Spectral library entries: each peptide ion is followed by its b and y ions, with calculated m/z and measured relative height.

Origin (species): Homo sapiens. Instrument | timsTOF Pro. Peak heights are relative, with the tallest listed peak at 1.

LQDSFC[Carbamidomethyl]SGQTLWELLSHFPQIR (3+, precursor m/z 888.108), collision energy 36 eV
MZ 357.177 INT 0.774 = b3
MZ 513.314 INT 0.458 = y4
MZ 591.277 INT 0.613 = b5
MZ 660.383 INT 1.000 = y5
MZ 797.442 INT 0.277 = y6
MZ 956.507 INT 0.606 = y16(2+)
MZ 997.558 INT 0.406 = y8
MZ 1036.523 INT 0.387 = y17(2+)
MZ 1153.573 INT 0.510 = y19(2+)
MZ 1211.086 INT 0.600 = y20(2+)
MZ 1237.552 INT 0.058 = b11
MZ 1639.896 INT 0.419 = y13

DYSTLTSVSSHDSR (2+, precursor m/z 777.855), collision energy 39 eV
MZ 279.098 INT 0.792 = b2
MZ 366.130 INT 0.559 = b3
MZ 377.178 INT 0.309 = y3
MZ 467.177 INT 0.521 = b4
MZ 514.237 INT 0.122 = y4
MZ 580.261 INT 0.420 = b5
MZ 601.269 INT 0.229 = y5
MZ 681.309 INT 0.532 = b6
MZ 688.301 INT 0.564 = y6
MZ 768.341 INT 0.335 = b7
MZ 787.369 INT 0.617 = y7
MZ 874.401 INT 1.000 = y8
MZ 975.449 INT 0.729 = y9
MZ 1088.533 INT 0.468 = y10
MZ 1189.581 INT 0.239 = y11
MZ 1276.613 INT 0.559 = y12
MZ 1293.559 INT 0.479 = b12

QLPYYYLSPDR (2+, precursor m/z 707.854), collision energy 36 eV
MZ 242.150 INT 0.391 = b2
MZ 387.199 INT 0.345 = y3
MZ 474.231 INT 0.383 = y4
MZ 587.315 INT 1.000 = y5
MZ 750.378 INT 0.260 = y6
MZ 913.441 INT 0.080 = y7
MZ 1076.505 INT 0.356 = y8
MZ 1173.557 INT 0.506 = y9

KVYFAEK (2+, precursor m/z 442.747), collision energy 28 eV
MZ 276.155 INT 0.297 = y2
MZ 347.193 INT 0.440 = y3
MZ 391.234 INT 0.244 = b3
MZ 494.261 INT 1.000 = y4
MZ 538.302 INT 0.211 = b4
MZ 609.340 INT 0.297 = b5
MZ 657.324 INT 0.507 = y5
MZ 738.382 INT 0.043 = b6
MZ 756.393 INT 0.234 = y6

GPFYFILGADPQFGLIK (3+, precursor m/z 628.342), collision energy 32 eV
MZ 401.745 INT 0.941 = y7(2+)
MZ 430.302 INT 0.980 = y4
MZ 577.371 INT 0.520 = y5
MZ 612.282 INT 0.637 = b5
MZ 705.429 INT 0.539 = y6
MZ 725.366 INT 1.000 = b6
MZ 802.482 INT 0.412 = y7
MZ 838.450 INT 0.912 = b7
MZ 895.471 INT 0.579 = b8
MZ 917.509 INT 0.676 = y8
MZ 988.546 INT 0.676 = y9
MZ 1045.568 INT 0.647 = y10
MZ 1158.652 INT 0.676 = y11

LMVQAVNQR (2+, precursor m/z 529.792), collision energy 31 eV
MZ 303.178 INT 0.414 = y2
MZ 417.220 INT 0.430 = y3
MZ 516.289 INT 0.446 = y4
MZ 587.326 INT 1.000 = y5
MZ 715.385 INT 0.785 = y6
MZ 814.453 INT 0.505 = y7
MZ 945.493 INT 1.000 = y8

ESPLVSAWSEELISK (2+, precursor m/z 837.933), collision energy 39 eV
MZ 314.135 INT 0.313 = b3
MZ 427.219 INT 0.551 = b4
MZ 526.287 INT 0.406 = b5
MZ 684.356 INT 0.422 = b7
MZ 718.398 INT 1.000 = y6
MZ 805.430 INT 0.281 = y7
MZ 870.436 INT 0.632 = b8
MZ 991.509 INT 0.232 = y8
MZ 1062.547 INT 0.205 = y9
MZ 1149.579 INT 0.286 = y10
MZ 1248.647 INT 0.227 = y11

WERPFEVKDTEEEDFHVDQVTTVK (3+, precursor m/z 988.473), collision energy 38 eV
MZ 587.317 INT 0.543 = y10(2+)
MZ 675.404 INT 0.333 = y6
MZ 709.341 INT 0.645 = b11(2+)
MZ 838.394 INT 1.000 = y14(2+)
MZ 889.499 INT 0.290 = y8
MZ 895.897 INT 0.928 = b14(2+)
MZ 1026.558 INT 0.203 = y9
MZ 1145.008 INT 0.674 = b18(2+)
MZ 1258.572 INT 0.312 = b20(2+)
MZ 1417.675 INT 0.616 = b11

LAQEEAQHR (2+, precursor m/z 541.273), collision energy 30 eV
MZ 312.178 INT 0.730 = y2
MZ 440.236 INT 0.455 = y3
MZ 442.230 INT 0.293 = b4
MZ 511.274 INT 0.545 = y4
MZ 640.316 INT 0.419 = y5
MZ 642.309 INT 0.527 = b6
MZ 769.359 INT 1.000 = y6
MZ 770.368 INT 0.437 = b7
MZ 897.417 INT 0.521 = y7
MZ 968.454 INT 0.539 = y8

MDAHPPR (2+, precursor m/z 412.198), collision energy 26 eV
MZ 272.172 INT 0.398 = y2
MZ 369.224 INT 1.000 = y3
MZ 455.171 INT 0.340 = b4
MZ 506.283 INT 0.347 = y4
MZ 577.320 INT 0.367 = y5
MZ 692.347 INT 0.344 = y6

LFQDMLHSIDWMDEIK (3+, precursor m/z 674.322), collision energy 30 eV
MZ 261.160 INT 0.489 = b2
MZ 389.218 INT 0.628 = b3
MZ 635.286 INT 1.000 = b5
MZ 759.360 INT 0.584 = y12(2+)
MZ 816.863 INT 0.380 = b13(2+)
MZ 816.873 INT 0.810 = y13(2+)
MZ 880.903 INT 0.474 = y14(2+)
MZ 881.384 INT 0.869 = b14(2+)
MZ 936.413 INT 0.372 = y7
MZ 937.926 INT 0.839 = b15(2+)
MZ 954.437 INT 0.934 = y15(2+)
MZ 1136.529 INT 0.503 = y9